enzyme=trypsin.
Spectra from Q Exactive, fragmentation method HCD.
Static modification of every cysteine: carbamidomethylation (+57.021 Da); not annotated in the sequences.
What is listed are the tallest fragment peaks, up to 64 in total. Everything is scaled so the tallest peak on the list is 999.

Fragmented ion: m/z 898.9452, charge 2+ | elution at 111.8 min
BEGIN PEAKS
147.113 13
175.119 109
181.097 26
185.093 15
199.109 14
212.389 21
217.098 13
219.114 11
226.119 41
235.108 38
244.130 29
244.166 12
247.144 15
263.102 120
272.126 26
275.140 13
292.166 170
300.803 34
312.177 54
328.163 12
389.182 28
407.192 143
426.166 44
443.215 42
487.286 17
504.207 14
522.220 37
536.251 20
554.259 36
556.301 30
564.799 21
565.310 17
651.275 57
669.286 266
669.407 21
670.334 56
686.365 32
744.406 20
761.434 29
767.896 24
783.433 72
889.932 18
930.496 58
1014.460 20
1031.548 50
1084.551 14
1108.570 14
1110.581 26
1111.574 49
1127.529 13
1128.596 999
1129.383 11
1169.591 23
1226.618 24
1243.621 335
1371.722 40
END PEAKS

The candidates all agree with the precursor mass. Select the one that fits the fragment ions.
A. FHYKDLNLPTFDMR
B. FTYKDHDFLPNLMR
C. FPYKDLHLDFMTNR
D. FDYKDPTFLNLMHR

D fits best.

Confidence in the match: 0.99
Assignments: 175.119 [y1], 181.097 [internal PT-H2O], 199.109 [internal PT], 235.108 [a2], 244.130 [internal KD], 263.102 [b2], 292.166 [internal YK], 312.177 [y2], 407.192 [internal DYK], 426.166 [b3], 443.215 [y3], 522.220 [internal DYKD], 536.251 [b4-H2O], 554.259 [b4], 556.301 [y4], 564.799 [y9²⁺], 651.275 [b5-H2O], 669.286 [b5], 670.334 [y5], 686.365 [y11²⁺], 767.896 [y12²⁺], 783.433 [y6], 889.932 [precursor-H2O²⁺], 930.496 [y7], 1014.460 [b8], 1031.548 [y8], 1110.581 [y9-H2O], 1111.574 [y9-NH3], 1127.529 [b9], 1128.596 [y9], 1243.621 [y10], 1371.722 [y11]